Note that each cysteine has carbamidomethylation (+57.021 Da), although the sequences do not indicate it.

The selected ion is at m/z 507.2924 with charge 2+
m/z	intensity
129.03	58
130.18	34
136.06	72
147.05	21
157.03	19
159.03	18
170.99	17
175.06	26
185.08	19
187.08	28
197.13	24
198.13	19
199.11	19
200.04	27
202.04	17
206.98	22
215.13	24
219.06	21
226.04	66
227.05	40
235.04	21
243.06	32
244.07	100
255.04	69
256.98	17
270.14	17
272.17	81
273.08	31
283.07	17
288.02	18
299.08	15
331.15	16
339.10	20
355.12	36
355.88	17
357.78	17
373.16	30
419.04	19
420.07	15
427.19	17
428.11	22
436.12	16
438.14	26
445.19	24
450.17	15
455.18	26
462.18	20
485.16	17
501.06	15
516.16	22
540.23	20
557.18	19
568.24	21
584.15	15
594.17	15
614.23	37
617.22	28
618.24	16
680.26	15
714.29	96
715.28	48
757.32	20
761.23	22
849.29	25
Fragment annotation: y1-H2O 129.03; y1 147.05; a2 272.17; y3 331.15; y7^2 357.78; y4 445.19; y5 516.16; y6 617.22; y7 714.29; y7 isotope 715.28; b8-H2O 849.29
First choice: WLPTANALK, probability 99%
Modifications: none
Molecular formula: C48H76N12O12
Precursor error: -0.3 ppm
Intensity explained: 24%
Taxon: Trichodesmium erythraeum
Measured neutral mass: 1012.570 Da

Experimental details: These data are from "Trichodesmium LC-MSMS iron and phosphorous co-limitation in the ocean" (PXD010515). Biological source: Trichodesmium erythraeum IMS101. The proteins underwent trypsin digestion. The data come from Orbitrap Fusion. Fragment tolerance: 0.5 m/z.